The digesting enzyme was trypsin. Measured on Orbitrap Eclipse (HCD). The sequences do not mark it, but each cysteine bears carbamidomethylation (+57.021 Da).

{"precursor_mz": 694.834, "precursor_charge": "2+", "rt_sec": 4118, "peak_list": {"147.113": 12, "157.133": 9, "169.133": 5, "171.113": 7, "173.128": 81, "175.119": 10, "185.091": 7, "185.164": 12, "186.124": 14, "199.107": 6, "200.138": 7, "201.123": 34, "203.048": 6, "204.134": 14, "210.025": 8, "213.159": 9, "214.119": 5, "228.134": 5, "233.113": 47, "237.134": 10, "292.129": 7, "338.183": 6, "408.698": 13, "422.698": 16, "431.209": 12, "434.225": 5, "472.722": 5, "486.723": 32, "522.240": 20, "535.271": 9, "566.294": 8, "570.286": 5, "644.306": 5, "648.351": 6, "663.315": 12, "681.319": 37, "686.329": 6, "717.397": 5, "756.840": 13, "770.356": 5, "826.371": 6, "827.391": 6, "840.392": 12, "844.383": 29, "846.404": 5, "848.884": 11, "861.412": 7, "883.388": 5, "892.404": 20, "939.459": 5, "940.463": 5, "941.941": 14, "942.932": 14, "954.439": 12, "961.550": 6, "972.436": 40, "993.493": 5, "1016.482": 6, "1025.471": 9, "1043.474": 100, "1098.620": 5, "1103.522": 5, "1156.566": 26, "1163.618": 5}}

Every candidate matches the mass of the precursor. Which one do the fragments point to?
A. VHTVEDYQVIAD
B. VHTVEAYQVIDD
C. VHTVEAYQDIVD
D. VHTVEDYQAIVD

Answer: D, VHTVEDYQAIVD. How many b and y ions match? 8 for A, 3 for B, 7 for C and 12 for D.

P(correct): 99%
Labelled peaks:
b9	1043.474
internal-TV-CO	173.128
y2	233.113
b8	972.436
b6	681.319
internal-TV	201.123
b8^2+	486.723
b7	844.383
b10	1156.566
b9^2+	522.240
b7^2+	422.698
internal-IV-CO	185.164
b6-H2O	663.315
b8-H2O	954.439
b2	237.134
internal-IV	213.159
b9-H2O	1025.471
b5	566.294
internal-YQ	292.129
b7-H2O	826.371
precursor-NH3^2+	686.329
b3	338.183